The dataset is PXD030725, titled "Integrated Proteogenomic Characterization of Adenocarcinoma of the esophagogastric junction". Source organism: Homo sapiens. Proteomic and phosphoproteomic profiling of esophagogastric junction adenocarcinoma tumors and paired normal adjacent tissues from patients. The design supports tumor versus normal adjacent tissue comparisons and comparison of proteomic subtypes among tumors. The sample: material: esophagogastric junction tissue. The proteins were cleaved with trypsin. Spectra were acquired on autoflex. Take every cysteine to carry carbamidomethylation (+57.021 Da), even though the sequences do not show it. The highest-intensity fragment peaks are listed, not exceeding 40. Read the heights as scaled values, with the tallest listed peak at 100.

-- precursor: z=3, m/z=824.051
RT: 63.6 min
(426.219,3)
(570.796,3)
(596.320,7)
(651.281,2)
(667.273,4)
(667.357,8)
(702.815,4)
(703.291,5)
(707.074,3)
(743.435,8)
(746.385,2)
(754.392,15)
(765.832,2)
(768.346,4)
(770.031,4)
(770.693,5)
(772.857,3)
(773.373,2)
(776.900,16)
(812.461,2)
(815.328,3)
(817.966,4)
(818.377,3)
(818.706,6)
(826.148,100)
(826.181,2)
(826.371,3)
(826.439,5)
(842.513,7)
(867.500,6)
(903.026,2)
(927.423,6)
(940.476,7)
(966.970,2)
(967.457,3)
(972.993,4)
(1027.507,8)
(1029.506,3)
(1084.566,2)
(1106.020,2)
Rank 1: YPNYEFISDNSISWSAGLHNR (99%)
Modifications: none
Calculated mass: 2469.1349 Da
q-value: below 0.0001
Protein match: Alpha-(1,6)-fucosyltransferase (FUT8, Q9BYC5)
Position in protein: 421-441
Protein's organism: Homo sapiens
Precursor neutral mass: 2469.131 Da
Stretches of unproven order: Y1-Y4, F6-I7, S8-S11, G17-L18, H19-R21
Fragment ions: y3+ 426.219, y10++ 570.796, y5+ 596.320, b5+ 667.273, y6+ 667.357, y7+ 754.392, p-NH3+++ 818.377, p-NH3+++ 13C 818.706, b7+ 927.423, y8+ 940.476, y17++ 966.970, y9+ 1027.507